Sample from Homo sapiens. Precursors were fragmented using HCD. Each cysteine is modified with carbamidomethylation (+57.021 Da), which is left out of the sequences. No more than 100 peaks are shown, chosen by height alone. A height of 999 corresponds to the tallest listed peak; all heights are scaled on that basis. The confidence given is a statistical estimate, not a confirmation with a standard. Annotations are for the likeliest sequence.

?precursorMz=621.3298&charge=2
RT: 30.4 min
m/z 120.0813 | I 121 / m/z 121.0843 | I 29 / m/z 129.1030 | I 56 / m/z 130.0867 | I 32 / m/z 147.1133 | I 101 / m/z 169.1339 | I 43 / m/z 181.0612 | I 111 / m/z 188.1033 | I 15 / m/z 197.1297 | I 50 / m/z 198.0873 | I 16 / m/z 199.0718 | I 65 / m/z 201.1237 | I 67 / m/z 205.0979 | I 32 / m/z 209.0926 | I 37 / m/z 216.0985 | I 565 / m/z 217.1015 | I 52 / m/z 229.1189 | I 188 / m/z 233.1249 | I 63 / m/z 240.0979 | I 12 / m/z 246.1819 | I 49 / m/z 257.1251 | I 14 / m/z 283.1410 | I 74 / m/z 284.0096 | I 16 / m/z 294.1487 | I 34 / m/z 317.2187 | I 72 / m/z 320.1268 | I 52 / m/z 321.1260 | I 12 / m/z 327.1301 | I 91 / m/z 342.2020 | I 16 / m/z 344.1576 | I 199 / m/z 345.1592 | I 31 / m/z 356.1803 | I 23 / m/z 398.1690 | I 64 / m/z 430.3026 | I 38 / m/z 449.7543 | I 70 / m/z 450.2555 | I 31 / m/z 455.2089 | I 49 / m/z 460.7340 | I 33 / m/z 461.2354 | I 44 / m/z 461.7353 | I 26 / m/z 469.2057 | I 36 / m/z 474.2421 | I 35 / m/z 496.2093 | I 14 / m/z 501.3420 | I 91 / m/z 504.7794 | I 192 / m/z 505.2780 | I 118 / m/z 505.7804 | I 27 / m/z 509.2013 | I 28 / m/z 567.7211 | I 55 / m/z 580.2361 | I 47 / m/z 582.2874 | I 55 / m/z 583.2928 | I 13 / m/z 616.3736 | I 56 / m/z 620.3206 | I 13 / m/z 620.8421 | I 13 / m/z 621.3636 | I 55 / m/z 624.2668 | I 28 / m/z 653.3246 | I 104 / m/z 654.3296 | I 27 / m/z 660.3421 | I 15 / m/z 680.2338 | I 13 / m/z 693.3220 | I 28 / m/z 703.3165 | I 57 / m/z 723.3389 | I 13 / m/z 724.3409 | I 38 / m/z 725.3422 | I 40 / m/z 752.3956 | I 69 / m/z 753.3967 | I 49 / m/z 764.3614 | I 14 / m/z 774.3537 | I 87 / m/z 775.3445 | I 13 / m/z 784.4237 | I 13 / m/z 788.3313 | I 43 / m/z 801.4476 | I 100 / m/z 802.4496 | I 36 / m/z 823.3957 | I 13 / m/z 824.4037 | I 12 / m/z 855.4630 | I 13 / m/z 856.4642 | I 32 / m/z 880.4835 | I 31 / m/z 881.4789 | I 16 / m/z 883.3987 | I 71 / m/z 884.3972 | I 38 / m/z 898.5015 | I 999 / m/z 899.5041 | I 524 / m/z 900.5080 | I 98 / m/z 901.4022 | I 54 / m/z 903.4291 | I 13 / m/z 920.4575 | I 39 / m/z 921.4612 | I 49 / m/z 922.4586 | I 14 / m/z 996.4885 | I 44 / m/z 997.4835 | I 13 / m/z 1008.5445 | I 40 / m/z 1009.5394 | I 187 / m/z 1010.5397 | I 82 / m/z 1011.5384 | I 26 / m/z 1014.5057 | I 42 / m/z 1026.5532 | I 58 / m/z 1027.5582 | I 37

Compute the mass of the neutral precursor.
Take the m/z, subtract 1.00728, multiply what remains by 2, and you get 1240.645 Da.

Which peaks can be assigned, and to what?
147.1133 y1 +K
246.1819 y2 +V
317.2187 y3 +A
430.3026 y4 +L
501.3420 y5 +A
616.3736 y6 +D
801.4476 y8 +GQ
898.5015 y9 +P
449.7543 y9++
1026.5532 y10 +Q
216.0985 b2 +SQ
344.1576 b3 +Q
129.1030 y1-H2O
130.0867 y1-NH3
784.4237 y8-NH3
880.4835 y9-H2O
1008.5445 y10-H2O
1009.5394 y10-NH3
504.7794 y10-H2O++
198.0873 b2-H2O
199.0718 b2-NH3
327.1301 b3-NH3
188.1033 a2
257.1251 internal-QQ
283.1410 internal-QPG
398.1690 internal-PGQD
469.2057 internal-PGQDA
582.2874 internal-PGQDAL
217.1015 b2 iso1
345.1592 b3 iso1
450.2555 y9++ iso1
505.2780 y10-H2O++ iso1
505.7804 y10-H2O++ iso2
583.2928 internal-PGQDAL iso1
802.4496 y8 iso1
881.4789 y9-H2O iso1
899.5041 y9 iso1
900.5080 y9 iso2
1010.5397 y10-NH3 iso1
1011.5384 y10-NH3 iso2
1027.5582 y10 iso1

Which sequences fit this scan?
1. SQQPGQDALAVK [0.99]